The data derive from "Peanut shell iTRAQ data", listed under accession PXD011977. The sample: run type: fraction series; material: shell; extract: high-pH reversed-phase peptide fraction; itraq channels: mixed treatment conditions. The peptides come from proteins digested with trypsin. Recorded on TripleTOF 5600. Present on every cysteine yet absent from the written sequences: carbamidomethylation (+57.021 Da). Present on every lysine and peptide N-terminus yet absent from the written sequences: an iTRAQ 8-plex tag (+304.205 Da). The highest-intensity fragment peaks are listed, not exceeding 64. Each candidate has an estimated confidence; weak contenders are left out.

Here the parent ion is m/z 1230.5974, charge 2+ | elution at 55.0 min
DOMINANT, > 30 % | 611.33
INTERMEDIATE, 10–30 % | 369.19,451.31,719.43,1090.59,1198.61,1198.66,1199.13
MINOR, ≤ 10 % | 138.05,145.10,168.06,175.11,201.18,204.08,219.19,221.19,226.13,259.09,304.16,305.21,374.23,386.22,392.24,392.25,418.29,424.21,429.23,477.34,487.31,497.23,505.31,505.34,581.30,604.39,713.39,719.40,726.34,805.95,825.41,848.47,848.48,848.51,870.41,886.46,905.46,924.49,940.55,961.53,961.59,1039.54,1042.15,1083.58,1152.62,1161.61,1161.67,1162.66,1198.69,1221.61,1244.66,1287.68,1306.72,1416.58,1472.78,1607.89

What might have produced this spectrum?
SIVDELEAM[+15.9949]LDVVDPQPGGR (prob. 99%)

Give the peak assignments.
386.22,y4
611.33,y6
726.34,y7
825.41,y8
924.49,y9
1152.62,y11
604.39,b3
719.43,b4
848.47,b5
961.53,b6
1090.59,b7
1161.61,b8
369.19,y4-NH3
487.31,b2-H2O
1472.78,b11-CH4SO
477.34,a2
1221.61,precursor-H2O^2+